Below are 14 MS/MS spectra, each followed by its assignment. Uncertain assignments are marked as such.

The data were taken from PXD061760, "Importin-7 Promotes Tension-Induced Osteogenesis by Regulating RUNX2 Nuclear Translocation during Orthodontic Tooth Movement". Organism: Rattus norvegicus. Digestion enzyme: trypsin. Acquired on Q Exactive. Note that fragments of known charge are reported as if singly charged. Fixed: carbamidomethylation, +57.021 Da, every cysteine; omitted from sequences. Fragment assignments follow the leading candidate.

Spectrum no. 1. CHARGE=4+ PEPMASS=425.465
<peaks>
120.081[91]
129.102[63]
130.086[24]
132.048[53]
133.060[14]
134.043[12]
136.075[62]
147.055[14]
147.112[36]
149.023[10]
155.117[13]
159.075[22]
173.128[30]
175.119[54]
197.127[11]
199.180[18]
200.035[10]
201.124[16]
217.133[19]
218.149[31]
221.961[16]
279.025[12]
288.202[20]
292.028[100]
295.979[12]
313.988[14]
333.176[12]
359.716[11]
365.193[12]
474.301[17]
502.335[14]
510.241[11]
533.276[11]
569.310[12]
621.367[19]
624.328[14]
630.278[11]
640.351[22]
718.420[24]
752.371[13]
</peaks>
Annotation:
y1 +K 147.11
y2 +A 218.15
y3 +D 333.18
b2 +TG 159.08
b10²⁺ 510.24
y1-H2O 129.10
y1-NH3 130.09
y2-NH3 201.12
Imm-F 120.08
Possible identities:
  TGVAINKPAEFTVDAK with a calcium ion in place of two protons (+37.947 Da) (unlocalised), probability 40%
  other, probability 60%

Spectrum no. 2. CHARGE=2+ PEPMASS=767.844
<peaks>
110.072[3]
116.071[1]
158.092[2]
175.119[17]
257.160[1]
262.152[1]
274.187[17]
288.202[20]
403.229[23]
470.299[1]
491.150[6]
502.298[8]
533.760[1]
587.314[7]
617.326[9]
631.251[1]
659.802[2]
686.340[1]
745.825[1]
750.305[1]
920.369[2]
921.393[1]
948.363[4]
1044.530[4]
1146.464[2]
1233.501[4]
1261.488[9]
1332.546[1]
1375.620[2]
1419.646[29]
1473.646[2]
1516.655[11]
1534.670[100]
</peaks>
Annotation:
y1 +R 175.12
y2 +V 274.19
y3 +E 403.23
y5 +PS 587.31
y9 1044.53
y11²⁺ +HD[+21.9819] 659.80
y12 +T 1419.65
b4 491.15
b8 948.36
b11 +PSE 1261.49
b11²⁺ 631.25
y1-NH3 158.09
y2-NH3 257.16
a8 920.37
a11 1233.50
p 1534.67
Imm-H 110.07
Possible identities:
  DTHDQLSEPSEVR with a sodium ion in place of a proton (+21.982 Da) (unlocalised), probability 90%

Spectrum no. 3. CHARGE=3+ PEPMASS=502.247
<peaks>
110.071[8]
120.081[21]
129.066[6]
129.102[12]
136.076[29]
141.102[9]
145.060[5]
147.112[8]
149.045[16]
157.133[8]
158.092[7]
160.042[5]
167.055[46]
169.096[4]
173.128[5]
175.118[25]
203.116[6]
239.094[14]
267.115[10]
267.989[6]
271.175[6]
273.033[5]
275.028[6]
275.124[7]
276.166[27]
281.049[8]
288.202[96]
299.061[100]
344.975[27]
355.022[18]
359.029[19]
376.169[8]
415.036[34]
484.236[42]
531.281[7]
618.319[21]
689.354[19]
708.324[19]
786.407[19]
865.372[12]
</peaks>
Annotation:
y1 +R 175.12
y2 +T 276.17
y6 618.32
y7 +A 689.35
y8 +P 786.41
b2 +SG 145.06
y1-NH3 158.09
Possible identities:
  SGQSAAGASPAGGIDTR with an M+2 precursor, probability 90%
Modifications: none | Elemental formula: C59H99N21O25

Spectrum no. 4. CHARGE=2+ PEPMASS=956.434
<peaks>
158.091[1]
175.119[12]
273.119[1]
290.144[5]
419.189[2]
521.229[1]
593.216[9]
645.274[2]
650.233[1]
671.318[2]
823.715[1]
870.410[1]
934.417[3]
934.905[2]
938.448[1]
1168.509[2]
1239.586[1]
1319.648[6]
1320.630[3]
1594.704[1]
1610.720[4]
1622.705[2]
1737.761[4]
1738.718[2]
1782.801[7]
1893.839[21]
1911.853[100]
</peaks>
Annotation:
y1 +R 175.12
y2 +D 290.14
y3 +E 419.19
y5 +PE 645.27
y11 1319.65
y14 +PGD[+21.9819] 1610.72
y16 +AT 1782.80
b6 593.22
b15 1622.71
b16 +D 1737.76
y1-NH3 158.09
y2-NH3 273.12
p 1911.85
Possible identities:
  EATPGDISPYTIPEEDR + a sodium ion in place of a proton (+21.982 Da) (site open), probability 40%
  other, probability 60%

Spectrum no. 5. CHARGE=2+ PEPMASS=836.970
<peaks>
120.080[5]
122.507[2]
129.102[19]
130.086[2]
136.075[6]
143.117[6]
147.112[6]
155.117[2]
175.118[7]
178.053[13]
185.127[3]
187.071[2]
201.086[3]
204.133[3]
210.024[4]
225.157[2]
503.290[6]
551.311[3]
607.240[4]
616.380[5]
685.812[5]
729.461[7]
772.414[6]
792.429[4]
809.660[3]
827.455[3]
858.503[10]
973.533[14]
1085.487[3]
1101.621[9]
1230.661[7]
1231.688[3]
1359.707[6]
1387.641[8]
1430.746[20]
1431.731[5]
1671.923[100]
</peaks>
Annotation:
y1 +R 175.12
y4 +SQI 503.29
y5 +L 616.38
y6 +L 729.46
y7 +E 858.50
y8 +D 973.53
y9 +K 1101.62
y9²⁺ 551.31
y10 +E 1230.66
y11 +E 1359.71
y12 +A 1430.75
y13²⁺ +L 772.41
b2-NH3 225.16
p-H2O²⁺ 827.46
p 1671.92
Possible identities:
  KLAEEKDELLSQIR with an M+1 precursor, probability 99%
Modifications: none | Elemental formula: C72H126N20O25

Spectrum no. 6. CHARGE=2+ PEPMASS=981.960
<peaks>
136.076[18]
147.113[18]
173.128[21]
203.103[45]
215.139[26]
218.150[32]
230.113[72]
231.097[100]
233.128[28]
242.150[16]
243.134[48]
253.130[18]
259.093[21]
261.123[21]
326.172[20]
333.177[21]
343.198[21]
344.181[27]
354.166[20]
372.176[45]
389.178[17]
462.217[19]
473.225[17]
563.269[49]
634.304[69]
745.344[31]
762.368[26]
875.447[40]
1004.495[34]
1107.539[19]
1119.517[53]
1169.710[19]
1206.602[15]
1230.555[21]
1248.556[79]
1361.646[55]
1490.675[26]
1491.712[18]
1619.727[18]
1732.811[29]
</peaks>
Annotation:
y1 +K 147.11
y2 +A 218.15
y3 +D 333.18
y4 +E 462.22
y5 +T 563.27
y6 +A 634.30
y7 +Q 762.37
y8 +L 875.45
y9 +E 1004.50
y10 +D 1119.52
y11 +E 1248.56
y12 +L 1361.65
y13 +E 1490.68
y14 +E 1619.73
y15 +L 1732.81
b2 +TQ[+0.9840] 231.10
b3 +L 344.18
b4 +E 473.23
y7-NH3 745.34
y11-H2O 1230.56
b3-H2O 326.17
a2 203.10
int. Q[+0.9840]L-CO 215.14
int. LQ 242.15
int. Q[+0.9840]L 243.13
int. EE 259.09
int. Q[+0.9840]LE-H2O 354.17
int. Q[+0.9840]LE 372.18
Possible identities:
  TQ[+0.9840]LEELEDELQATEDAK, probability 85%
  TQLEELEDELQATEDAK with an M+1 precursor, probability 10%
Modifications: deamidation on Q2 | Elemental formula: C81H131N19O37

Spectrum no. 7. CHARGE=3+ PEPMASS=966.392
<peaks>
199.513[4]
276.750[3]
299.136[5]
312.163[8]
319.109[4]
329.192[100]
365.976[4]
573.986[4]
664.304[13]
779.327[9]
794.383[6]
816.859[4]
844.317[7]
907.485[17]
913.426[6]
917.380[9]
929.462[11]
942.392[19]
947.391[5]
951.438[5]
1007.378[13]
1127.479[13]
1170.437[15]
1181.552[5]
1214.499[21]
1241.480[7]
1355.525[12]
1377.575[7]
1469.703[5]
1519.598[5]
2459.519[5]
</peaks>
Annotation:
y3 +PGR 329.19
y6 +YGD 664.30
y7 +D 779.33
y8 +Y 942.39
y10 +GQ 1127.48
y11 +S 1214.50
y12 +Y 1377.58
b8 844.32
b9 +Y 1007.38
b10 +Y 1170.44
b11 +A 1241.48
b12 +N 1355.53
y3-NH3 312.16
Possible identities:
  SGWSSHSDYYANYYSGQYDYGDPGR with an M+2 precursor, probability 99%
Modifications: none | Elemental formula: C129H163N33O45

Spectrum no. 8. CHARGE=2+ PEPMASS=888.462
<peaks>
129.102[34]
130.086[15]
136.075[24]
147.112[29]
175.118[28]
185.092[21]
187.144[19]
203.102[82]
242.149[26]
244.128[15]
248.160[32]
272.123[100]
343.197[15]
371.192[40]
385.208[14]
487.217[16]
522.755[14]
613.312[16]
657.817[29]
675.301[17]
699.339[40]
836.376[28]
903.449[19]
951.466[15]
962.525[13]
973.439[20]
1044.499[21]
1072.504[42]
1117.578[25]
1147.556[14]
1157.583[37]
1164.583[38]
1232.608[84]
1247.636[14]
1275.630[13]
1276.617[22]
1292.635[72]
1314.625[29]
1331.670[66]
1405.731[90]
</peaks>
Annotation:
y1 +K 147.11
y2 +T 248.16
y10 1164.58
y11 +Q 1292.64
y12 +L 1405.73
b3 +GDV 272.12
b4 +V 371.19
b8 836.38
b9 +H 973.44
b9²⁺ 487.22
b10 +V 1072.50
b12 +IE 1314.63
b12²⁺ 657.82
y1-H2O 129.10
y1-NH3 130.09
y10-NH3 1147.56
b13-H2O²⁺ 699.34
a3 244.13
a4 343.20
a10 1044.50
int. LQ 242.15
Possible identities:
  GDVVLQSDHVIETLTK plus a sodium ion in place of a proton (+21.982 Da), site not determined, probability 90%

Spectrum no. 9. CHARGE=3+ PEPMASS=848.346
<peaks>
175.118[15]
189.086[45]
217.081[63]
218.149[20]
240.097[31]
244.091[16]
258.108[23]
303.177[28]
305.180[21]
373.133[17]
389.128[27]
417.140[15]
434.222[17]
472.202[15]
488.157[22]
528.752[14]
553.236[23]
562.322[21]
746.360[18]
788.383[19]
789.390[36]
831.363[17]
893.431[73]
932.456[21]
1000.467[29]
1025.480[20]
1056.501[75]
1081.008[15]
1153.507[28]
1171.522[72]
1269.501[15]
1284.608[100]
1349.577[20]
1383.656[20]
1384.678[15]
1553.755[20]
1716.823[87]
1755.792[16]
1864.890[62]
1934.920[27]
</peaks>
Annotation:
y2 +AK 218.15
y3 +S 305.18
y4 +E 434.22
y5 +K 562.32
y10 1269.50
b2 +TD 217.08
b4 +GD 389.13
y7-H3PO4 746.36
y8-H3PO4 893.43
y9-H3PO4 1056.50
y9-H3PO4²⁺ 528.75
y10-H3PO4 1171.52
y11-H3PO4 1284.61
y15-H3PO4 1755.79
a2 189.09
int. QE-H2O 240.10
int. DQ 244.09
int. QE 258.11
int. DQE 373.13
int. DWD 417.14
int. DQEV 472.20
int. DDQE 488.16
Possible identities:
  TDGDWDDQEVLDYFS[+79.9663]DKESAK, probability 98%
Modifications: phosphorylation on S15 | Elemental formula: C106H152N25O46P

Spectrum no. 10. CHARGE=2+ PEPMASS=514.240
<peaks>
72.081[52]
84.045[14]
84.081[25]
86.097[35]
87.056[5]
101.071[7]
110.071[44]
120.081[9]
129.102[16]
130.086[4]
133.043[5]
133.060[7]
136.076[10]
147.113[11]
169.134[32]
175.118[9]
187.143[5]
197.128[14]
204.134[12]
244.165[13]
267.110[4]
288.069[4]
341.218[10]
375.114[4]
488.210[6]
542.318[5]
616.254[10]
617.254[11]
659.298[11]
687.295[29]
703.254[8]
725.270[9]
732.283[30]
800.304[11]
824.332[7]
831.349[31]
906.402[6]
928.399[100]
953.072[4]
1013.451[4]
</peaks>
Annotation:
y1 +K 147.11
y2 +G 204.13
y4 +FD[+21.9819] 488.21
y5 +E 617.25
y6 +D 732.28
y7 +V 831.35
y8 +P 928.40
b2 +VP 197.13
y1-H2O 129.10
y1-NH3 130.09
a2 169.13
int. PVDEFD[+21.9819] 725.27
Imm-V 72.08
Imm-E-H2O 84.05
Imm-K-NH3 84.08
Imm-F 120.08
Possible identities:
  VPVDEFDGK with a sodium ion in place of a proton (+21.982 Da); the site is not settled, probability 90%

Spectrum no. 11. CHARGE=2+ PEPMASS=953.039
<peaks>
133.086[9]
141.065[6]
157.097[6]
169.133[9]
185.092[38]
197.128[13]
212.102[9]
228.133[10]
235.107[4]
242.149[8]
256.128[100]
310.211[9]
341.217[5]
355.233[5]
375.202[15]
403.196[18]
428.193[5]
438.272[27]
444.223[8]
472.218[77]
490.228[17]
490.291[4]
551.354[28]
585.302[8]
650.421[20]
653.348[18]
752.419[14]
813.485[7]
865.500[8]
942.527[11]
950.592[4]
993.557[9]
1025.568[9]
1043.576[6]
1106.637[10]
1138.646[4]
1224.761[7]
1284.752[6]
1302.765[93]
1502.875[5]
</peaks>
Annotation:
y4 490.29
y5 +Y 653.35
y6 +V 752.42
y7 +I 865.50
y8 +Q 993.56
y9 +I 1106.64
y11 +PV 1302.77
y13 +SI 1502.88
b2 +[+26.0157]-TG 185.09
b3 +A 256.13
b4 +F 403.20
b5 +S 490.23
y11-H2O 1284.75
b5-H2O 472.22
b6-H2O 585.30
a2 157.10
a3 228.13
a4 375.20
int. PV-CO 169.13
int. PV 197.13
int. FS 235.11
int. IQ 242.15
int. IPV 310.21
int. VIQ 341.22
int. IQI 355.23
int. PVIQ 438.27
int. PVIQI 551.35
int. PVIQIV 650.42
Possible identities:
  [+26.0157]-TGAFSIPVIQIVYETLK, probability 85%
  other, probability 15%
Modifications: an acetaldehyde adduct on the N-terminus

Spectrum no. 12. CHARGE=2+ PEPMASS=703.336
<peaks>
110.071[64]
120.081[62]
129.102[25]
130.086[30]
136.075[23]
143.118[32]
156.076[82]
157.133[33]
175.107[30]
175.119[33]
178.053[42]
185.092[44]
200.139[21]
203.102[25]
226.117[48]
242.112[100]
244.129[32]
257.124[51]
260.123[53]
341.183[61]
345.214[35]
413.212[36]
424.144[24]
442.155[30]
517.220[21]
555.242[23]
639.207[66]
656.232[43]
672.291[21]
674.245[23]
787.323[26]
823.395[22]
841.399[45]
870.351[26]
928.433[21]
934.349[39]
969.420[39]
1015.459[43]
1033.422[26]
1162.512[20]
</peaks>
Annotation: none
Possible identities: none found

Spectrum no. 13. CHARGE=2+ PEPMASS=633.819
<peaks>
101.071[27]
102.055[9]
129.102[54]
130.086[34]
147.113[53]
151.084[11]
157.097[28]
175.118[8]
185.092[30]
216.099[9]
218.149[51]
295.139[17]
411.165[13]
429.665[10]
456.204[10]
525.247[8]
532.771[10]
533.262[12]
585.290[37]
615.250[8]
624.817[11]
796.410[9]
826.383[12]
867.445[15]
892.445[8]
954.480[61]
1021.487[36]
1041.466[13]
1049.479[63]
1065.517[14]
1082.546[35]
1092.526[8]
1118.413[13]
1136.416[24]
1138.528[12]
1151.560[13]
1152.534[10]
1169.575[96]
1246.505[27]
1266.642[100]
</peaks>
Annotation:
y1 +K 147.11
y2 +A 218.15
y8 954.48
b2 +QS 216.10
b9 1049.48
b9²⁺ 525.25
y1-H2O 129.10
y1-NH3 130.09
b3-H2O 295.14
a1 101.07
a9 1021.49
p-H2O²⁺ 624.82
Imm-E 102.06
Possible identities:
  QSPDTQELKAK, carrying a sodium ion in place of a proton (+21.982 Da) at an undetermined site, probability 40%
  PSTSYALERDK, probability 15%
  other, probability 45%

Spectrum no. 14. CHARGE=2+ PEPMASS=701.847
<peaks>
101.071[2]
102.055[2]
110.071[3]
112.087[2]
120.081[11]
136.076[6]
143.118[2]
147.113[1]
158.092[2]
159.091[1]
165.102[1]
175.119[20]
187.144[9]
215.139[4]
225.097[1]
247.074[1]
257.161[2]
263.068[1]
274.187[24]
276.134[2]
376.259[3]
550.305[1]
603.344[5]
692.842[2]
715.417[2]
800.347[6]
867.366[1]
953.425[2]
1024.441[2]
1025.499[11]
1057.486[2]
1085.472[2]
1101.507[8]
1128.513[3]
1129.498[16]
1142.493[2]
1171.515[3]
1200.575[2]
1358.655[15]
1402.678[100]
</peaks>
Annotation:
y1 +R 175.12
y2 +V 274.19
y5 +SLE 603.34
b2 +TL 215.14
b7 800.35
b10 +SLE 1129.50
y1-NH3 158.09
y2-NH3 257.16
y8-NH3 953.43
y10-NH3 1171.52
a2 187.14
a10 1101.51
p-H2O²⁺ 692.84
p 1402.68
Imm-E 102.06
Imm-R-NH3 112.09
Imm-F 120.08
Possible identities:
  TLFATEDSLEVR with a sodium ion in place of a proton (+21.982 Da); the site is not settled, probability 40%
  other, probability 60%